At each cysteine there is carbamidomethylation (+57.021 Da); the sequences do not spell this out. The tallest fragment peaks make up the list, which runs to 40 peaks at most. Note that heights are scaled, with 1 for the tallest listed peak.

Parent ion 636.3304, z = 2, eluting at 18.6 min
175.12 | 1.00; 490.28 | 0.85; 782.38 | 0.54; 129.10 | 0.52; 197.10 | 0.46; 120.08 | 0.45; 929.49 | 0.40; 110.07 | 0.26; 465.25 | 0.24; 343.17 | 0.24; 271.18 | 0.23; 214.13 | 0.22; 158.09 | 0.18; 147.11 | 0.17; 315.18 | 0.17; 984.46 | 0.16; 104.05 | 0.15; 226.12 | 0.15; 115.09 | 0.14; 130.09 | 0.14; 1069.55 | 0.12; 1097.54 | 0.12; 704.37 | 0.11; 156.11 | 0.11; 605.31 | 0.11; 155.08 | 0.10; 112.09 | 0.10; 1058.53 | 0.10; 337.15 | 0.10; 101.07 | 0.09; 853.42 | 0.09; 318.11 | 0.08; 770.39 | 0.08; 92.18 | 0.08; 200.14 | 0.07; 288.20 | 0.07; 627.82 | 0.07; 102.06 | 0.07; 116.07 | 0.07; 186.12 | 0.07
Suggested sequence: GREPQVDAMLR
How sure: 99%
Mods: none | Molecular formula: C52H90N18O17S | Calculated monoisotopic mass: 1270.6452 Da | Mass error: +0.8 ppm | Matched intensity: 72% | Backbone bonds with an ion: 8 of 10 | From protein: oligopeptidase A (prlC, B6EP81) | Protein positions: 664-674 | Protein's organism: Aliivibrio salmonicida | Neutral mass: 1270.646 Da
Fragment ions:
* 101.07 = imm. Q
* 102.06 = imm. E
* 104.05 = imm. M
* 112.09 = imm. R-NH3
* 158.09 = y1-NH3
* 175.12 = y1
* 197.10 = b2-NH3
* 214.13 = b2
* 226.12 = internal PQ
* 271.18 = y2-NH3
* 288.20 = y2
* 315.18 = a3
* 318.11 = internal DAM
* 343.17 = b3
* 465.25 = y8²⁺
* 490.28 = y4
* 605.31 = y5
* 627.82 = parent-NH3²⁺
* 704.37 = y6
* 782.38 = b7
* 853.42 = b8
* 929.49 = y8
* 984.46 = b9
* 1058.53 = y9
* 1069.55 = a10
* 1097.54 = b10

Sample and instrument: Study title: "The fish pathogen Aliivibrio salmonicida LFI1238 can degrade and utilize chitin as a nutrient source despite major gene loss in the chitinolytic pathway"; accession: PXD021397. Sample: Aliivibrio salmonicida LFI1238. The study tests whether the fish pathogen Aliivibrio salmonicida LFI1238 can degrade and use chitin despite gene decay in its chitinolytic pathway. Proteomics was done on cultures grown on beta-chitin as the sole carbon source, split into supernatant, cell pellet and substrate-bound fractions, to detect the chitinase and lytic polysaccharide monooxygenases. Digested with trypsin. Data were collected with HCD fragmentation on Q Exactive.